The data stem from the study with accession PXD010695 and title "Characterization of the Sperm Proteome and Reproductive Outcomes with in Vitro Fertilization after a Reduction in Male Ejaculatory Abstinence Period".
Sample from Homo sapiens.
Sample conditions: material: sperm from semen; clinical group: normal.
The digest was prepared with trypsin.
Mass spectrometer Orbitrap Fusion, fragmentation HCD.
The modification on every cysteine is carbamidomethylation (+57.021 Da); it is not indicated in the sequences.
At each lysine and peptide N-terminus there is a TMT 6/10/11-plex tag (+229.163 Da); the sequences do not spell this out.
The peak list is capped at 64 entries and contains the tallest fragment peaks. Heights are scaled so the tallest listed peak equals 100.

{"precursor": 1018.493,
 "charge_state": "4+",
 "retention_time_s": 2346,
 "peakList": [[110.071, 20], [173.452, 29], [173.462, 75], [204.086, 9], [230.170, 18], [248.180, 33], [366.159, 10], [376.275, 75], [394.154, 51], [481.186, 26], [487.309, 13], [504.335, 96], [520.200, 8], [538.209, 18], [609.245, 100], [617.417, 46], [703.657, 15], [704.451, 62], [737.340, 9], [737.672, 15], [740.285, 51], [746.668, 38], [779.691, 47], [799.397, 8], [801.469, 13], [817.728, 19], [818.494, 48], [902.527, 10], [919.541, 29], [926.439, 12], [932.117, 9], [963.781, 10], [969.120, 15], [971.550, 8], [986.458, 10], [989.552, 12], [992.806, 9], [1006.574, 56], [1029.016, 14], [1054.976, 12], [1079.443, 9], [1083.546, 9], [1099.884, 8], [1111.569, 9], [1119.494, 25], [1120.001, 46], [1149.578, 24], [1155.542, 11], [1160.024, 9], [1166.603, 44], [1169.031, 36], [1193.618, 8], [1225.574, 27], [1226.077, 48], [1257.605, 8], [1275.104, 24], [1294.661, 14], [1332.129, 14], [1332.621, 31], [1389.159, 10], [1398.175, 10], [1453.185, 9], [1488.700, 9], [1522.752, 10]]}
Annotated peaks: 376.275 [y1 +K], 504.335 [y2 +Q], 617.417 [y3 +L], 704.451 [y4 +S], 818.494 [y5 +N], 919.541 [y6 +T], 1006.574 [y7 +S], 1166.603 [y8 +C], 1294.661 [y9 +Q], 1522.752 [y11 +NN], 1488.700 [b11], 1054.976 [b17++], 703.657 [b17+++], 1119.494 [b18++ +E], 746.668 [b18+++], 1169.031 [b19++ +V], 779.691 [b19+++], 1225.574 [b20++ +I], 1275.104 [b21++ +V], 1332.129 [b22++ +N], 1389.159 [b23++ +N], 926.439 [b23+++], 1453.185 [b24++ +Q], 969.120 [b24+++], 487.309 [y2-NH3], 801.469 [y5-NH3], 989.552 [y7-NH3], 1149.578 [y8-NH3], 1160.024 [b19-H2O++], 110.071 [immonium H], 230.170 [whole tag], 1120.001 [b18++ iso1], 1226.077 [b20++ iso1], 1332.621 [b22++ iso1]
Top hit: CIHSGAMPQNYQ(-17.03)DSLGHEVIVNNQCSTNSLQK
Conf.: very low
Lower-ranked matches: CIHSGAMPQ(-17.03)NYQDSLGHEVIVNNQCSTNSLQK (very low); CIHSGAMPQN(-17.03)YQDSLGHEVIVNNQCSTNSLQK (very low)